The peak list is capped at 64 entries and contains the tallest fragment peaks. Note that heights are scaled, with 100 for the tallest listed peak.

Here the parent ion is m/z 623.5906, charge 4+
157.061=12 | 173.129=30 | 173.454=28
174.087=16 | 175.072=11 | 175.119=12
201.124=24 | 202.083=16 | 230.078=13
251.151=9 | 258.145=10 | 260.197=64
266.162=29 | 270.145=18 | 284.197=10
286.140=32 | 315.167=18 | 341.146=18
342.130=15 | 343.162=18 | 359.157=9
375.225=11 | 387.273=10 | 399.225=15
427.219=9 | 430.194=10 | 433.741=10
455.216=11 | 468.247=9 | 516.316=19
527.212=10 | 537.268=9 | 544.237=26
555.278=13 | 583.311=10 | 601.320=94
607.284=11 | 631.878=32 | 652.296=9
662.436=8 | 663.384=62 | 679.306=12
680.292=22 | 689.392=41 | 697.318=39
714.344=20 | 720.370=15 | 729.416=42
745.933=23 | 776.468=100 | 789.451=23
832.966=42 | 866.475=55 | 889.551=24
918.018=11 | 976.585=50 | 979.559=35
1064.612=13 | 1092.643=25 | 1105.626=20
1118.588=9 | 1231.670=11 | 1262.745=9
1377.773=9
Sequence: NSLDNLGISSLDGLLLHKPEDLK - 99%
PTMs: none | Formula: C109H183N29O37 | Theoretical neutral mass: 2490.3330 Da | Explained intensity: 64% | Bond coverage: 18 of 22 | Order not shown by the fragments: N1-S2, G13-L14, P19-E20, L22-K23
Labelled peaks:
* 260.197 = y2
* 375.225 = y3
* 601.320 = y5
* 729.416 = y6
* 866.475 = y7
* 433.741 = y7++
* 979.559 = y8
* 1092.643 = y9
* 1262.745 = y11
* 631.878 = y11++
* 1377.773 = y12
* 689.392 = y12++
* 745.933 = y13++
* 789.451 = y14++
* 832.966 = y15++
* 918.018 = y17++
* 202.083 = b2
* 315.167 = b3
* 430.194 = b4
* 544.237 = b5
* 714.344 = b7
* 583.311 = y5-H2O
* 527.212 = b5-NH3
* 697.318 = b7-NH3
* 174.087 = a2
* 157.061 = int. SS-H2O
* 173.129 = int. SL-CO
* 175.072 = int. SS
* 201.124 = int. SL
* 230.078 = int. DN
* 251.151 = int. LH
* 258.145 = int. GIS
* 266.162 = int. HK
* 284.197 = int. LGI
* 286.140 = int. LDG
* 342.130 = int. PED
* 343.162 = int. LDN
* 399.225 = int. LDGL
* 455.216 = int. PEDL

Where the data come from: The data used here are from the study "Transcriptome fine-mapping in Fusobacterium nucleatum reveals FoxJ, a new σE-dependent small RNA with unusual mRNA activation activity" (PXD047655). Organism of origin: Fusobacterium nucleatum subsp. nucleatum ATCC 23726. Sample details: strain: ATCC 23726; material: cells; genome: NZ_CP028109.1. Enzyme used for proteolysis: trypsin. Note that the data were acquired on Orbitrap Fusion with HCD fragmentation.